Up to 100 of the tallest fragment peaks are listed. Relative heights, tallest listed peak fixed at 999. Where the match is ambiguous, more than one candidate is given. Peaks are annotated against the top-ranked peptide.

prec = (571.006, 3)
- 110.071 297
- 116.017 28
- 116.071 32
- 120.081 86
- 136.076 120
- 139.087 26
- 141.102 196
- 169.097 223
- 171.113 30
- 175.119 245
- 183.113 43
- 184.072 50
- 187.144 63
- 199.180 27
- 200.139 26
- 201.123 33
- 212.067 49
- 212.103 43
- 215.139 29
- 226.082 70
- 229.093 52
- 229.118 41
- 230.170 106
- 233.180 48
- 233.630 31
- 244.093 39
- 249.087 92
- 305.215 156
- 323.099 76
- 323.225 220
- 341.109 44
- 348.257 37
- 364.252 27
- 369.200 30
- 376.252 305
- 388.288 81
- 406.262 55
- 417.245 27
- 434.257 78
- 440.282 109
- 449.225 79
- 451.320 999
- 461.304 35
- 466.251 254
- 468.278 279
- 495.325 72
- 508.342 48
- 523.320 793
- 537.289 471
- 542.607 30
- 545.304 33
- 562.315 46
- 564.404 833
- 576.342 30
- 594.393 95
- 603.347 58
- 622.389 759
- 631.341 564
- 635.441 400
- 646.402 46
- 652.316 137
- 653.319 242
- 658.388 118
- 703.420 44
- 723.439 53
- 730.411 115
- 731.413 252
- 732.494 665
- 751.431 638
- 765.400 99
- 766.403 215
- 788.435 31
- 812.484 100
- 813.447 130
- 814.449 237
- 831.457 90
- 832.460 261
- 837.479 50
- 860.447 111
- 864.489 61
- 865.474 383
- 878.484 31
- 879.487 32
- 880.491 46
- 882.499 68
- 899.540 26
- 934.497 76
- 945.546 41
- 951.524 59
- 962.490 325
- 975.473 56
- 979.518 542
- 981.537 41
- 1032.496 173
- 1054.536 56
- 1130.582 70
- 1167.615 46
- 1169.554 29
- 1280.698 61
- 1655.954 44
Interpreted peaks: {"y1 +K(+304.21)": 451.320, "y2 +I": 564.404, "y3 +A": 635.441, "y4 +P": 732.494, "b1 +(+304.21)-A": 376.252, "b2 +F": 523.320, "b3 +V": 622.389, "b4 +E": 751.431, "b5 +N": 865.474, "b6 +N": 979.518, "b6-NH3": 962.490, "b8-NH3": 1130.582, "a1": 348.257, "a2": 495.325, "a3": 594.393, "a4": 723.439, "a5": 837.479, "a6": 951.524, "internal PA-CO": 141.102, "internal PA": 169.097, "internal VE-CO": 201.123, "internal NP": 212.103, "internal EN-H2O": 226.082, "internal NN": 229.093, "internal VE": 229.118, "internal EN": 244.093, "immonium F": 120.081, "tag ion": 305.215}
Sequence: (+304.21)-AFVENNPAIK(+304.21) (99%)
Intensity explained: 53%
Backbone bonds with an ion: 9 of 9
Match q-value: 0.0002
Protein: Ankyrin repeat and IBR domain-containing protein 1 (Ankib1, D4A731)
Measured neutral mass: 1709.996 Da
Apparently also in the isolation window: (+304.21)-YYVTIIDAPGHR/3 at m/z 570.32, with y1 175.119, y3 369.200, y4 466.251, y5 537.289, b2 631.341, y6 652.316, b3 730.411, y7 765.400, b4 831.457, y8 878.484

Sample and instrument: The biological source of the sample is Rattus norvegicus. Sample conditions: material: hippocampus; time: young adult (8 weeks old at start); tmt mix: ethanol gavage and water gavage rats; fraction: 7. The protease here was trypsin. Analysis was carried out on Q Exactive HF.